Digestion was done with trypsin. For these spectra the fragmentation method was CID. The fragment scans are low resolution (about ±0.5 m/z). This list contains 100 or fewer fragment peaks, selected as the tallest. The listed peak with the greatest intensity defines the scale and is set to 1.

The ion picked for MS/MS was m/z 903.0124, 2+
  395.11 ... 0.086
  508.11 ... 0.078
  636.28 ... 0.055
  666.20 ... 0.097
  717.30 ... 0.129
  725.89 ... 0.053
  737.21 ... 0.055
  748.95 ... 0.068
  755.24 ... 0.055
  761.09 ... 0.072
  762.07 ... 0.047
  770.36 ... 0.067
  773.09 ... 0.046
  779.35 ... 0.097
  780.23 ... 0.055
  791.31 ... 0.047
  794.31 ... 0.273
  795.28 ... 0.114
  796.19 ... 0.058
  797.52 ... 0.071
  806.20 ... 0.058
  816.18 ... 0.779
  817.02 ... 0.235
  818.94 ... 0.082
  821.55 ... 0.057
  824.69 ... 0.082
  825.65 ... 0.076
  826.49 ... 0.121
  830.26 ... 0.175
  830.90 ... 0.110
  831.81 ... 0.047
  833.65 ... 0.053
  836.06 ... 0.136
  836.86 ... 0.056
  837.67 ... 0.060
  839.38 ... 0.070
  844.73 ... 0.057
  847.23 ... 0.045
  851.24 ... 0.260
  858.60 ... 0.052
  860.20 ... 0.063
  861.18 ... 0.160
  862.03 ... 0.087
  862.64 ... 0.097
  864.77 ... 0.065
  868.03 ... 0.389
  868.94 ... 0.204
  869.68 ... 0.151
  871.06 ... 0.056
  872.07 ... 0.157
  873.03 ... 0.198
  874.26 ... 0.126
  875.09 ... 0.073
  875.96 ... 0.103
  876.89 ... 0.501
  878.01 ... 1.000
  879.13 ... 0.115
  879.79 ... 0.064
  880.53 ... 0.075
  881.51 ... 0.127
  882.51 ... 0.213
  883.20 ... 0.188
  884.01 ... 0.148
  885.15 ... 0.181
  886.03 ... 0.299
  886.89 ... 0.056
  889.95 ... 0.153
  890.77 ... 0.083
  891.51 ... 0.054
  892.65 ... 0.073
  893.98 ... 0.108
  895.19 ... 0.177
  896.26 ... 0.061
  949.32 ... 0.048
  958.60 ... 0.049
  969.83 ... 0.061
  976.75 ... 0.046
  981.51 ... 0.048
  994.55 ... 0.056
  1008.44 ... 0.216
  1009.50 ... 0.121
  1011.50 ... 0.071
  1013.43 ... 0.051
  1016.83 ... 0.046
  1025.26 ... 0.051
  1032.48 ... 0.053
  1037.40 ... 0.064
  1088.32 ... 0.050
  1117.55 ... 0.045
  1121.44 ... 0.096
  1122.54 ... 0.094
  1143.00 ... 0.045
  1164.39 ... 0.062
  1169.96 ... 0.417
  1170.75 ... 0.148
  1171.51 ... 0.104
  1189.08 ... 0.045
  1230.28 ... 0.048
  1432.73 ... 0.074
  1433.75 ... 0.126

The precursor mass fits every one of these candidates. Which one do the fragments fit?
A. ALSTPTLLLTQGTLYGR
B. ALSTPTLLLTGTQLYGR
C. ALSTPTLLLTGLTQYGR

ALSTPTLLLTGTQLYGR, listed as B.

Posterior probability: 0.99
Peak identities: 395.11 y3 | 508.11 y4 | 636.28 y5 | 666.20 b7-H2O | 737.21 y6 | 779.35 b8-H2O | 780.23 b8-H2O 13C | 794.31 y7 | 795.28 y7 13C | 797.52 b8 | 893.98 precursor-H2O++ | 895.19 y8 | 896.26 y8 13C | 1008.44 y9 | 1009.50 y9 13C | 1011.50 b10 | 1121.44 y10 | 1432.73 y13